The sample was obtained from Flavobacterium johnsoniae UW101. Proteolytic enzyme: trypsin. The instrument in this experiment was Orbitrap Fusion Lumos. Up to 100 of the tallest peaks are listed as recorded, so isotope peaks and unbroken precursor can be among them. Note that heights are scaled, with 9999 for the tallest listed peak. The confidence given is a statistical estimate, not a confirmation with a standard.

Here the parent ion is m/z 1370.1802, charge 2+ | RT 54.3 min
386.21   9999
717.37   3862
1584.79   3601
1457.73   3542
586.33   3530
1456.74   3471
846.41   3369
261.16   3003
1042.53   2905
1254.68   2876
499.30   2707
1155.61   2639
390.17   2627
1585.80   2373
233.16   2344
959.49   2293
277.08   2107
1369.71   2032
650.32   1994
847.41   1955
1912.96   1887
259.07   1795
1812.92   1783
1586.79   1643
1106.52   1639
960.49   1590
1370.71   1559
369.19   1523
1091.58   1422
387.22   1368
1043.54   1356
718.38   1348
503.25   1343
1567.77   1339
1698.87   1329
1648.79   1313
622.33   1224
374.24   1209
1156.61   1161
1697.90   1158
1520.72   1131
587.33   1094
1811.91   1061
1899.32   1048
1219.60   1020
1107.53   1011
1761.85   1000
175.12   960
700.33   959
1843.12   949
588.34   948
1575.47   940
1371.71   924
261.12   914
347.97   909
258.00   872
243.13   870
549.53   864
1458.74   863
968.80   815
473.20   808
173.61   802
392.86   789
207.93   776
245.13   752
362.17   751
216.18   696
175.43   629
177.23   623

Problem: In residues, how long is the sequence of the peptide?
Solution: Residue count: 23.

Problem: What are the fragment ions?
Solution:
ion	m/z
y1	175.12
a2	233.16
IE internal	243.13
EM(ox)-H2O internal	259.07
M(ox)L internal	261.12
b2	261.16
EM(ox) internal	277.08
M(ox)LT internal	362.17
y3-NH3	369.19
b3	374.24
y3	386.21
y3 13C	387.22
IEM(ox) internal	390.17
y4	499.30
LIEM(ox) internal	503.25
y5	586.33
y5 13C	587.33
a5	622.33
b5	650.32
y6	717.37
y6 13C	718.38
y7	846.41
y7 13C	847.41
y8	959.49
y8 13C	960.49
y9-CH4SO	1042.53
y9-CH4SO 13C	1043.54
b9	1091.58
y9	1106.52
y9 13C	1107.53
y10-CH4SO	1155.61
y10-CH4SO 13C	1156.61
y10	1219.60
y11-CH4SO	1254.68
y12-CH4SO	1369.71
y12-CH4SO 13C	1370.71
y12-CH4SO 13C2	1371.71
y13-CH4SO	1456.74
y13-CH4SO 13C	1457.73
y13-CH4SO 13C2	1458.74
y13	1520.72
y14-CH4SO	1584.79
y14-CH4SO 13C	1585.80
y14-CH4SO 13C2	1586.79
y14	1648.79
y16-CH4SO	1811.91
y16-CH4SO 13C	1812.92

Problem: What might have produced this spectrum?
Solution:
#1 FLIEM(ox)LTNLQSDVIM(ox)LEMSLPNR, 99%

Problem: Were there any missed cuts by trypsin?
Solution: Zero.

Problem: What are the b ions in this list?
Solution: b2, b3, b5 and b9.

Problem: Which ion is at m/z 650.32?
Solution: Peak at m/z 650.32, assigned b5: the first 5 residues (FLIEM), charge 1+.

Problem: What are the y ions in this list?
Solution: y1, y3, y4, y5, y6, y7, y8, y9, y10, y13 and y14.